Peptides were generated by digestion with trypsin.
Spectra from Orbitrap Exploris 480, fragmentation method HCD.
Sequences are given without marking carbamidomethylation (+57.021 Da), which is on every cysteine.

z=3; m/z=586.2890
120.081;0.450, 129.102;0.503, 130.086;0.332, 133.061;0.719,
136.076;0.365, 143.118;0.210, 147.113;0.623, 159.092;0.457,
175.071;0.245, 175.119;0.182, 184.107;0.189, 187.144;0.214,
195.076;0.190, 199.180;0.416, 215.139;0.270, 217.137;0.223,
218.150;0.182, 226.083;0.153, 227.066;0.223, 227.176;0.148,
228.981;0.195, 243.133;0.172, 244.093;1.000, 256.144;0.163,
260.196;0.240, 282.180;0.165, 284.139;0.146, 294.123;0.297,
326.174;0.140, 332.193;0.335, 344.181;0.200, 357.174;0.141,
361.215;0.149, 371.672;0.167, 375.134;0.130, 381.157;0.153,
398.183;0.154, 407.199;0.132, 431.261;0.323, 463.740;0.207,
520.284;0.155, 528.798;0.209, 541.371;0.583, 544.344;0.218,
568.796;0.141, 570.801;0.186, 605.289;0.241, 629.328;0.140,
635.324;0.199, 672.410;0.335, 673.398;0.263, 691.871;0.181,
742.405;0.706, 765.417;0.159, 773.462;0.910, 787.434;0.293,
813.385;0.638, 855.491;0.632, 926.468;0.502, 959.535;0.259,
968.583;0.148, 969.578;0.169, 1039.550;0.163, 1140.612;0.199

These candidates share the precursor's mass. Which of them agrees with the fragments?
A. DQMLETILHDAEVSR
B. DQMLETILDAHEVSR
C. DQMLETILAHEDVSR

Answer: C (DQMLETILAHEDVSR). Per candidate, the matched b and y ions number 14 for A, 14 for B and 16 for C.

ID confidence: 99%
Fragment matches: 175.119 = y1, 226.083 = b2-18, 227.066 = b2-17, 244.093 = b2, 344.181 = LET internal, 361.215 = y3, 371.672 = y6(2+), 375.134 = b3, 407.199 = y7(2+), 463.740 = y8(2+), 520.284 = y9(2+), 570.801 = y10(2+), 605.289 = y5, 635.324 = y11(2+), 691.871 = y12(2+), 813.385 = y7, 926.468 = y8, 1039.550 = y9, 1140.612 = y10